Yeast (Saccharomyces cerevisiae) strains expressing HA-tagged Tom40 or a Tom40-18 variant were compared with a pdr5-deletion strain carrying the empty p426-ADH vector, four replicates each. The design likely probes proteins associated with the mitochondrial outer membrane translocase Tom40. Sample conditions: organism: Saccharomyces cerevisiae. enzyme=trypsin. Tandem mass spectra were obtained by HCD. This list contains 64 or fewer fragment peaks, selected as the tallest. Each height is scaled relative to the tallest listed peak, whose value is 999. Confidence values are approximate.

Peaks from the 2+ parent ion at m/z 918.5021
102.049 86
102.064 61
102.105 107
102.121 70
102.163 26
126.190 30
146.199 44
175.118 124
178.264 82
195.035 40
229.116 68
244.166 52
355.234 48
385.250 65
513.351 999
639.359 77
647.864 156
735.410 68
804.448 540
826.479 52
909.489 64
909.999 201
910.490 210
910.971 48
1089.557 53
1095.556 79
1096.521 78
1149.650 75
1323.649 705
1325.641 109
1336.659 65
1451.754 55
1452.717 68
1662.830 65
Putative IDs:
#1 IDAIEQPSRPTDKPLR (0.90)
Calculated mass: 1834.9901 Da; Residues whose order the peaks leave open: I1-D2, A3-E5, Q6-R9, P10-D12, P14-L15
Identified fragments: 175.12 [y1], 229.12 [b2], 385.25 [y3], 513.35 [y4], 639.36 [y11-NH3 2+], 647.86 [y11 2+], 804.45 [y14 2+], 826.48 [y7], 909.49 [p-H2O 2+], 910.00 [p-NH3 2+], 1089.56 [b10-H2O], 1149.65 [y10-NH3], 1323.65 [b12], 1451.75 [b13]